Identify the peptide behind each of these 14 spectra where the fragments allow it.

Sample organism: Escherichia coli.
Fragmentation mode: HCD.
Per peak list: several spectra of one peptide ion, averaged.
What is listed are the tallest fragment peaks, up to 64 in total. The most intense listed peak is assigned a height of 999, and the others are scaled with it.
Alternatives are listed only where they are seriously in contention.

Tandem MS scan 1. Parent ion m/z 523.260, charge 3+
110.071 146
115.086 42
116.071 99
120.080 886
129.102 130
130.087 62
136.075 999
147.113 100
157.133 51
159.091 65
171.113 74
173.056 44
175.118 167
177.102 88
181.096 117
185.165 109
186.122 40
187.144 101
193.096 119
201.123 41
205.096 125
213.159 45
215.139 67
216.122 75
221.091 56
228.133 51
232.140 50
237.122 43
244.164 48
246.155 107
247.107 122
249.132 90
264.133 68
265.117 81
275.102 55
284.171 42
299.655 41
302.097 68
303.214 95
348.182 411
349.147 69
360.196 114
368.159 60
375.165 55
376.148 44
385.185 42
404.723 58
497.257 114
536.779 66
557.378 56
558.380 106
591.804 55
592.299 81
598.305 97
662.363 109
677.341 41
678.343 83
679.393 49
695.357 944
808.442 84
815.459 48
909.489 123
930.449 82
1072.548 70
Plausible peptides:
* FGYQYTIPTHQGR | 0.99
Backbone bonds with an ion: 11 of 12
Residues whose order the peaks leave open: F1-G2
Matched peaks: 136.075 imm Y | 695.357 y6 | 120.080 imm F | 348.182 y6 2+ | 175.118 y1 | 110.071 imm H | 205.096 b2 | 909.489 y8 | 247.107 internal-YT-H2O | 193.096 internal-GY-CO | 497.257 y4 | 360.196 y3 | 187.144 internal-TI-CO | 598.305 y5 | 249.132 y4 2+ | 177.102 a2 | 808.442 y7 | 265.117 internal-YT | 592.299 y10-NH3 2+ | 1072.548 y9 | 349.147 internal-GYQ | 215.139 internal-TI | 536.779 y9 2+ | 368.159 b3 | 404.723 y7 2+ | 221.091 internal-GY | 591.804 y10-H2O 2+ | 232.140 y2 | 237.122 internal-YT-CO | 677.341 y6-H2O | 299.655 y5 2+

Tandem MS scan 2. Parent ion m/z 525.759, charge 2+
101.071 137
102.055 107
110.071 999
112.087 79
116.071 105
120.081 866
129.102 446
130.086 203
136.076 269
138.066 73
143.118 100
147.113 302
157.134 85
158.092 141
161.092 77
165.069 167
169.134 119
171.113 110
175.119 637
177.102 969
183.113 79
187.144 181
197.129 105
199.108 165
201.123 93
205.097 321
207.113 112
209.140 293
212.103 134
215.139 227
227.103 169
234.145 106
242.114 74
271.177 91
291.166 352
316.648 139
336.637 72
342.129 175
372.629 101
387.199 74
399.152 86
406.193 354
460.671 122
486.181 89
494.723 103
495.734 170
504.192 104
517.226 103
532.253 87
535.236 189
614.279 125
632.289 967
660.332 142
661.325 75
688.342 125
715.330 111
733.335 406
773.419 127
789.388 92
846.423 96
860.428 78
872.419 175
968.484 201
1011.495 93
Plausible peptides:
* GFITPEDGSK | 0.99
Backbone bonds with an ion: 8 of 9
Residues whose order the peaks leave open: G1-F2
Matched peaks: 177.102 a2 | 632.289 y6 | 120.081 imm F | 129.102 y1-H2O | 733.335 y7 | 406.193 y4 | 291.166 y3 | 205.097 b2 | 147.113 y1 | 215.139 internal-IT | 130.086 y1-NH3 | 535.236 y5 | 187.144 internal-IT-CO | 342.129 internal-PED | 227.103 internal-PE | 199.108 internal-TP | 316.648 y6 2+ | 614.279 y6-H2O | 715.330 y7-H2O | 171.113 internal-TP-CO | 102.055 imm E | 234.145 y2 | 197.129 internal-IT-H2O | 846.423 y8 | 486.181 internal-PEDGS | 399.152 internal-PEDG

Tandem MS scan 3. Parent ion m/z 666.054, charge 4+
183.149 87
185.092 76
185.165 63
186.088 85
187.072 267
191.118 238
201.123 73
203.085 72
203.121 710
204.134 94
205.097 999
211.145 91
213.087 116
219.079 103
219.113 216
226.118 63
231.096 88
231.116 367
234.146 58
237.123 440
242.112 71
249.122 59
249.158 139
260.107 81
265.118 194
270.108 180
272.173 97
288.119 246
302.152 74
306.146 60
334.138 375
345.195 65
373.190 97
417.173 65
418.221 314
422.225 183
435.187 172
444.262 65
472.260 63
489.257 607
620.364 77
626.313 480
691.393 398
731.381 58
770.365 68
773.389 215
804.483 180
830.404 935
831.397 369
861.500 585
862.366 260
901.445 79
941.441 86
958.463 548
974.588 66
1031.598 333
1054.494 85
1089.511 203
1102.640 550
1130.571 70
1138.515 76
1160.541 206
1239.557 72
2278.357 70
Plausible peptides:
* FGETYINREN[Deamidated]FEAMQGFHAGWR | 0.50
* FGETYIN[Deamidated]RENFEAMQGFHAGWR | 0.45
Matched peaks (top candidate): 205.097 b2 | 830.404 y7 | 489.257 y4 | 958.463 y8 | 626.313 y5 | 334.138 b3 | 831.397 y7 iso1 | 418.221 y3 | 288.119 internal-GET | 773.389 y6 | 1160.541 y10 | 1089.511 y9 | 270.108 internal-GET-H2O | 435.187 b4 | 941.441 y8-NH3 | 417.173 b4-H2O | 306.146 a3

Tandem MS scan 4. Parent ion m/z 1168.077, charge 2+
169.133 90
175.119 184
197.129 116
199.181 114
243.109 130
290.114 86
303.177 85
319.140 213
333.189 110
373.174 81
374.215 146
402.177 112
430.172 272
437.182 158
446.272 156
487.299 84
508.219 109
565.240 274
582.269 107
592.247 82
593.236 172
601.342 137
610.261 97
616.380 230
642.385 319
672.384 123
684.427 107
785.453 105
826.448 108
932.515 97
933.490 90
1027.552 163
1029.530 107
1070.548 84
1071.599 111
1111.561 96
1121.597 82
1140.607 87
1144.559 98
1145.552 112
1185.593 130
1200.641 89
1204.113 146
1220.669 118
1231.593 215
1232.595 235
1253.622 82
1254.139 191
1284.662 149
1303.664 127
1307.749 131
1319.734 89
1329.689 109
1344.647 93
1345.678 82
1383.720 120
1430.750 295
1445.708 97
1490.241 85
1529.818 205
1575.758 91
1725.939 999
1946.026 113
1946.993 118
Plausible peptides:
* GANFGYDNLVVDMLGFSIM[Oxidation]KK | 0.90
Backbone bonds with an ion: 8 of 20
Residues whose order the peaks leave open: G1-N3, G5-Y6, D7-L9, M13-L14, G15-K21
Matched peaks: 430.172 b5-NH3 | 319.140 internal-NFG | 593.236 b6-NH3 | 1284.662 y11 | 1185.593 y10 | 243.109 b3 | 1383.720 y12 | 1220.669 y11-CH4SO | 1946.026 y17 | 826.448 y7 | 582.269 a6 | 610.261 b6 | 1319.734 y12-CH4SO | 1070.548 y9 | 592.247 b6-H2O | 1121.597 y10-CH4SO

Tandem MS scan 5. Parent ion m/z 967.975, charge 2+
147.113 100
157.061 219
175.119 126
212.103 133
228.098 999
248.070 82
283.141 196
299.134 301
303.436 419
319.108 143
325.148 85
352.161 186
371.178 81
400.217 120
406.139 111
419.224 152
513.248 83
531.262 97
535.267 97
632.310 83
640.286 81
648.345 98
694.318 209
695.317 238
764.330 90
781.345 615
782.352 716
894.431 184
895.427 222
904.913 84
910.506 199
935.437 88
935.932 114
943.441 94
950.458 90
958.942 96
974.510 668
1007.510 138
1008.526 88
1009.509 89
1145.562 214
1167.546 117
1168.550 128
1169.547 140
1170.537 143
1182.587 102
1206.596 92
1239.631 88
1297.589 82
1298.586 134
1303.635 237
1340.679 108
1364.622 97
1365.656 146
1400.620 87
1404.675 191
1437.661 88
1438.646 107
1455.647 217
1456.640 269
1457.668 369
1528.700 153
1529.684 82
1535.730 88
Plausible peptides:
* GATGLMTGTGNPSAAINM[Oxidation]VR | 0.90
Backbone bonds with an ion: 7 of 19
Residues whose order the peaks leave open: G1-L5, G8-N11, P12-A15, N17-V19
Matched peaks: 974.510 y9 | 299.134 internal-NPS | 1303.635 y13 | 895.427 y18-NH3 2+ | 694.318 y14-NH3 2+ | 910.506 y9-CH4SO | 1404.675 y14 | 212.103 b3-H2O | 175.119 y1 | 400.217 b5 | 1340.679 y14-CH4SO | 648.345 y5 | 535.267 y4 | 531.262 b6 | 943.441 b11-H2O | 1239.631 y13-CH4SO | 1535.730 y15 | 632.310 b7 | 513.248 b6-H2O

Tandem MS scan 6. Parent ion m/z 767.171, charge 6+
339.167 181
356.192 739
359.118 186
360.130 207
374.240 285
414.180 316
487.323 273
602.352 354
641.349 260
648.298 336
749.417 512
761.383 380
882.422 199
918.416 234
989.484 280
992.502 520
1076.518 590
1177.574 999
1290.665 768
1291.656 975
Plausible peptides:
* GGNMVDQDWMDSSNPGTWTDESRHPDTQLNYANEFDLNIK | 0.60
Matched peaks: 356.192 internal-QLN | 992.502 y8 | 749.417 y6 | 602.352 y5 | 374.240 y3 | 487.323 y4 | 360.130 b4 | 359.118 internal-DQD

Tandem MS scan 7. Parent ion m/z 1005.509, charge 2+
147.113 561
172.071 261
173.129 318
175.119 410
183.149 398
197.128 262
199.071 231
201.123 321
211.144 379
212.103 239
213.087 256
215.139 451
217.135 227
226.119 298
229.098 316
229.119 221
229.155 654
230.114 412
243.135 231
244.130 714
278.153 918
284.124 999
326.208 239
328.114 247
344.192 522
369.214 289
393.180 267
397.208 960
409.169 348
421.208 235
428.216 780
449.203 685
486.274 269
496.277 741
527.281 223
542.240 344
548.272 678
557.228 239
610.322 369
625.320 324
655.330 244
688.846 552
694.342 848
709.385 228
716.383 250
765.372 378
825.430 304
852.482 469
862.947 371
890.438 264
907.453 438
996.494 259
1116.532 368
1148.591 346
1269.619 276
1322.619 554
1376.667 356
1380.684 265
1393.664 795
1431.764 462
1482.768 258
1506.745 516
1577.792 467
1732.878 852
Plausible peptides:
* FTLAALASTGRDINWDMK | 0.90
Backbone bonds with an ion: 8 of 17
Residues whose order the peaks leave open: F1-A4, S8-N14
Matched peaks: 278.153 y2 | 1732.878 b16 | 1393.664 y12 | 147.113 y1 | 1322.619 y11 | 344.192 b3-H2O | 1506.745 y13 | 1577.792 y14 | 1431.764 b14 | 1116.532 y9-H2O | 486.274 b5-H2O | 393.180 y3 | 996.494 prec-H2O 2+ | 716.383 b14 2+

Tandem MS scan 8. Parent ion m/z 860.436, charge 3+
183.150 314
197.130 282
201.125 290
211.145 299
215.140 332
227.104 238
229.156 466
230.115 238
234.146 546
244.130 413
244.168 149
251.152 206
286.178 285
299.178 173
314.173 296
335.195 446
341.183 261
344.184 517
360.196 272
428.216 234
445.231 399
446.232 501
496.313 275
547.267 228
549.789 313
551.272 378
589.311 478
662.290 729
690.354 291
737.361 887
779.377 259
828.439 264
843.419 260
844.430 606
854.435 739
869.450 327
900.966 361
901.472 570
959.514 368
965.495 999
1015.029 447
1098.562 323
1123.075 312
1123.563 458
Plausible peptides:
* GFRADDIQIRDADTLLEVSETSK | 0.90
Backbone bonds with an ion: 9 of 22
Residues whose order the peaks leave open: G1-D5, I7-D13, T14-L15, S19-E20, S22-K23
Matched peaks: 965.495 b17 2+ | 737.361 b13 2+ | 854.435 prec-H2O 3+ | 662.290 b6 | 844.430 b15 2+ | 901.472 b16 2+ iso1 | 234.146 y2 | 446.232 y4-H2O | 1123.563 b20 2+ iso1 | 1015.029 b18 2+ | 335.195 y3 | 551.272 y5 | 959.514 y17 2+ | 900.966 b16 2+ | 215.140 internal-TL | 1123.075 b20 2+ | 197.130 internal-TL-H2O | 779.377 y7 | 547.267 b5

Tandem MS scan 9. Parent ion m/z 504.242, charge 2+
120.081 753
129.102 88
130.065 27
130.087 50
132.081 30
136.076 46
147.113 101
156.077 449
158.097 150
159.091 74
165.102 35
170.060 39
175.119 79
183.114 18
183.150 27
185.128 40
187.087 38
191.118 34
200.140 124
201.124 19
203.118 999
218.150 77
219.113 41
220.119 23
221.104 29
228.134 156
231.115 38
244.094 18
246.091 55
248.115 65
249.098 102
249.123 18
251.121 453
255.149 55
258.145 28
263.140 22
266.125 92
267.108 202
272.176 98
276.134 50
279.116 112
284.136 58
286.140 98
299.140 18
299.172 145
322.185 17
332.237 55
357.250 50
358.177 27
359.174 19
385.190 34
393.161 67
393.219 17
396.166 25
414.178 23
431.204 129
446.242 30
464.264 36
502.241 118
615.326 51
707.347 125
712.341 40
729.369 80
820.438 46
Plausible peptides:
* FMNLAFQH | 0.99
Backbone bonds with an ion: 6 of 7
Residues whose order the peaks leave open: F1-M2
Matched peaks: 120.081 imm F | 251.121 a2 | 156.077 y1 | 267.108 y2-NH3 | 228.134 internal-NL | 299.172 internal-NLA | 431.204 y3 | 200.140 internal-NL-CO | 502.241 y4 | 279.116 b2 | 266.125 y2-H2O | 729.369 y6 | 393.161 b3 | 284.136 y2 | 246.091 internal-MN | 615.326 y5 | 276.134 internal-FQ | 219.113 internal-AF | 185.128 internal-LA | 712.341 y6-NH3 | 191.118 internal-AF-CO | 446.242 internal-NLAF | 414.178 y3-NH3 | 359.174 internal-MNL

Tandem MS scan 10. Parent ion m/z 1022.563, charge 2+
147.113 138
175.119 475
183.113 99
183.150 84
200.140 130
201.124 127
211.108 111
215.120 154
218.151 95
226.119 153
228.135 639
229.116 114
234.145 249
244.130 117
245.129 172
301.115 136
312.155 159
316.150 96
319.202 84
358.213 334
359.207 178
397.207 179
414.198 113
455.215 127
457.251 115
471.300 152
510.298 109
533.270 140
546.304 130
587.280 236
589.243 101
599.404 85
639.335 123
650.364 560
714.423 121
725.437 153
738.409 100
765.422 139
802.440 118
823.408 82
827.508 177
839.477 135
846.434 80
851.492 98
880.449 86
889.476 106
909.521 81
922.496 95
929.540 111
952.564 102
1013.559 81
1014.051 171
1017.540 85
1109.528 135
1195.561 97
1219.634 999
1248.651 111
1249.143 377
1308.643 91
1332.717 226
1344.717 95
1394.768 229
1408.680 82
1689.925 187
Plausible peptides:
* GENLLALLEGRLDNVVYR | 0.90
Backbone bonds with an ion: 6 of 17
Residues whose order the peaks leave open: G1-E2, L5-E9, G10-D13, N14-Y17
Matched peaks: 650.364 y5 | 175.119 y1 | 1394.768 b13 | 1689.925 b16-NH3 | 1014.051 prec-NH3 2+ | 301.115 b3 | 546.304 y9 2+ | 414.198 b4 | 929.540 y16 2+ | 1013.559 prec-H2O 2+

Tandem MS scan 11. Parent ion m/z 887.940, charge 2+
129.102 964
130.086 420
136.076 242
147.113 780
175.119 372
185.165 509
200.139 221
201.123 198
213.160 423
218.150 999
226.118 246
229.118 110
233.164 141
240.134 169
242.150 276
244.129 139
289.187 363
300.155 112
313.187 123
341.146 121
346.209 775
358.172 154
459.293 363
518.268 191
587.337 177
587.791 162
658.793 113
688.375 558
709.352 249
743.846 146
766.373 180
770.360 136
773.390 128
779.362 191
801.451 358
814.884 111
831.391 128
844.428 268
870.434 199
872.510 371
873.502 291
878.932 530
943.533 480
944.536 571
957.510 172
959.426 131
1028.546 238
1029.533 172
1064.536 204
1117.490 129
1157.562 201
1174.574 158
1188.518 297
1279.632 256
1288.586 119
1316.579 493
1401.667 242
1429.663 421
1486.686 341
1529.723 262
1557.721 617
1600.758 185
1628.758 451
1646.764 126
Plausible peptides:
* FLDADGQALAAN[Deamidated]GGNLAR | 0.90
Backbone bonds with an ion: 6 of 17
Residues whose order the peaks leave open: F1-Q7, A11-L16
Matched peaks: 878.932 prec-H2O 2+ | 175.119 y1 | 844.428 y9 | 1529.723 b16 | 1028.546 y11 | 1600.758 b17 | 957.510 y10 | 1029.533 y11 iso1 | 358.172 b3-H2O | 233.164 a2 | 773.390 y8

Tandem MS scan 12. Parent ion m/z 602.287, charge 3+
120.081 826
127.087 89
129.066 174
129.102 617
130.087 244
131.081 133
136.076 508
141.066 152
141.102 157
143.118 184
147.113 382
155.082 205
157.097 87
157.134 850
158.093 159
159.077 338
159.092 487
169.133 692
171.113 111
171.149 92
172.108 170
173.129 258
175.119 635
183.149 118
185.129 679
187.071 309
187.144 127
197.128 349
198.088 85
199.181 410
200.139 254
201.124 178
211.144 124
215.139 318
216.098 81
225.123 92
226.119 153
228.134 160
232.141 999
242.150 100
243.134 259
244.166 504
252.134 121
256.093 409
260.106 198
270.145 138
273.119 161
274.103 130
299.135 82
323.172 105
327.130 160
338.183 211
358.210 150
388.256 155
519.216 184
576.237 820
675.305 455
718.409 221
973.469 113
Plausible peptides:
* GESAPATAFGAAVVGGDN[Deamidated]GR | 0.90
Backbone bonds with an ion: 8 of 19
Residues whose order the peaks leave open: G1-E2, A4-F9, G10-V13, G16-N18
Matched peaks: 232.141 y2 | 120.081 imm F | 576.237 y6 | 175.119 y1 | 675.305 y7 | 256.093 b3-H2O | 159.077 a2 | 187.071 b2 | 519.216 y5 | 327.130 b4-H2O | 158.093 y1-NH3 | 270.145 internal-PAT | 274.103 b3 | 252.134 internal-PAT-H2O | 973.469 y11 | 242.150 internal-AAV

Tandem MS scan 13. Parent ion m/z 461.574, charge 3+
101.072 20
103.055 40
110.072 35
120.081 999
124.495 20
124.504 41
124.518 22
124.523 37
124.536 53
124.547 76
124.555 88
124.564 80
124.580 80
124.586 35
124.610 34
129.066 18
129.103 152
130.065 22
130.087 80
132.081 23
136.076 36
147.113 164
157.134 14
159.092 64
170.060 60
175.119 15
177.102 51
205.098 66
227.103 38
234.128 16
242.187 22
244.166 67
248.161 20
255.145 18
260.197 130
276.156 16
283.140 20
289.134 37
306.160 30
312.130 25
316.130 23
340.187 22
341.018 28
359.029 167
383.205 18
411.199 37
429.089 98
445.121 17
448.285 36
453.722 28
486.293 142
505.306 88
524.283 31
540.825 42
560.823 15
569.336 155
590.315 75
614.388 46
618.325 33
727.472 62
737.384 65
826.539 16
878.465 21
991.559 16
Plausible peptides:
* FGANS[Phospho]VLKPEIK | 0.99
Backbone bonds with an ion: 8 of 11
Residues whose order the peaks leave open: A3-S5, P9-E10
Matched peaks: 120.081 imm F | 147.113 y1 | 569.336 y11-H3PO4 2+ | 129.103 y1-H2O | 486.293 y4 | 260.197 y2 | 505.306 y9-H3PO4 2+ | 130.087 y1-NH3 | 205.098 b2 | 727.472 y6 | 177.102 a2 | 614.388 y5 | 540.825 y10-H3PO4 2+ | 227.103 internal-PE | 448.285 y8-H3PO4 2+ | 618.325 y11 2+ | 340.187 internal-PEI | 242.187 y2-H2O | 101.072 internal-GA-CO | 129.066 internal-GA | 826.539 y7

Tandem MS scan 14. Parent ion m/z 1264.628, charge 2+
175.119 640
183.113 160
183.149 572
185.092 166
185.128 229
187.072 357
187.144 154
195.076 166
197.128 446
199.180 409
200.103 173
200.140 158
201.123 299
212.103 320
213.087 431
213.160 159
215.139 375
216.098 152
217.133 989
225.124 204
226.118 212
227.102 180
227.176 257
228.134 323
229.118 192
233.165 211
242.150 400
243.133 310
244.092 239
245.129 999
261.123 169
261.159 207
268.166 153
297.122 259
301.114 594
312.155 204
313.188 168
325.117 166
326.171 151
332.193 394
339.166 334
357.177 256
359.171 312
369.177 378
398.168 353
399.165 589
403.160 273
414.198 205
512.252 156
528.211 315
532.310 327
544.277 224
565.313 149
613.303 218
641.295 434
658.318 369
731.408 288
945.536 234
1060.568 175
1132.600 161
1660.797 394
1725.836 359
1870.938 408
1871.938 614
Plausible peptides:
* GENPFLPLPDWMADTLAQSIGQK | 0.90
Backbone bonds with an ion: 10 of 22
Residues whose order the peaks leave open: G1-E2, F5-L6, P7-L8, P9-A13, T15-L16, A17-Q18, S19-I20, G21-K23
Matched peaks: 1871.938 y17 iso1 | 301.114 b3 | 399.165 internal-PDW | 641.295 b6-NH3 | 1870.938 y17 | 1660.797 y15 | 332.193 y3 | 658.318 b6 | 187.072 b2 | 398.168 b4 | 532.310 y5 | 528.211 b5-NH3 | 359.171 internal-NPF | 731.408 y7 | 945.536 y9 | 1060.568 y10 | 313.188 internal-LAQ | 512.252 internal-LPDW | 326.171 internal-LPD